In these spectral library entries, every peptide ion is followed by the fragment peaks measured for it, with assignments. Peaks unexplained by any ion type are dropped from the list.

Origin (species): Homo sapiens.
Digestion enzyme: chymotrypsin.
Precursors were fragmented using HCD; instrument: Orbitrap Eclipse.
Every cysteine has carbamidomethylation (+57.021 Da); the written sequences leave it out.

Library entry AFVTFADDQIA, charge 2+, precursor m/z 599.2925
120.081 68 imm. F
185.128 16 y2-H2O
191.118 78 a2
203.139 30 y2
219.113 100 b2
302.098 10 internal-ADD
302.150 13 internal-TFA-H2O
318.181 26 b3
320.162 15 internal-TFA
359.120 22 internal-DDQ
401.219 26 b4-H2O
419.229 39 b4
430.157 23 internal-ADDQ
435.189 18 internal-TFAD
449.165 9 internal-FADD
548.287 34 b5-H2O
566.297 17 b5
619.323 14 b6-H2O
637.337 19 b6
752.363 14 b7
867.390 12 b8
995.453 12 b9
Confidence: very strong, 99%